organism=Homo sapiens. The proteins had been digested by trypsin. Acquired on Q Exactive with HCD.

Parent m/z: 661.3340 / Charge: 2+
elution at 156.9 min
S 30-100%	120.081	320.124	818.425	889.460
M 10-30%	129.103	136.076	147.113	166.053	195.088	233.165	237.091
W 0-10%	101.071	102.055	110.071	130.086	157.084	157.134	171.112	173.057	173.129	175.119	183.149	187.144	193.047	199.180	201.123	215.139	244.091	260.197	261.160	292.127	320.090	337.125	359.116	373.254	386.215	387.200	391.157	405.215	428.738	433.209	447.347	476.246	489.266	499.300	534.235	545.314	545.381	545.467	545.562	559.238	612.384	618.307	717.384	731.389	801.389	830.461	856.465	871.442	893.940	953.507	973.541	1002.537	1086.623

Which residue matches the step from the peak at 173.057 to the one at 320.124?
The distance between the peaks is 147.067, which fits the residue mass of phenylalanine (F), 147.068.

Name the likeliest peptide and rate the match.
GDFLASLENDIK
Assignment confidence: 0.99
Competing matches: none close

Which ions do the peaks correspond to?
102.055 imm. E; 120.081 imm. F; 129.103 y(1)-H2O; 130.086 y(1)-NH3; 147.113 y(1); 173.057 b(2); 173.129 internal SL-CO; 201.123 internal SL; 233.165 internal FL-CO; 244.091 internal EN; 260.197 y(2); 261.160 internal FL; 292.127 a(3); 320.124 b(3); 405.215 a(4); 433.209 b(4); 489.266 y(4); 618.307 y(5); 731.389 y(6); 801.389 y(7)-NH3; 818.425 y(7); 871.442 y(8)-H2O; 889.460 y(8); 1002.537 y(9)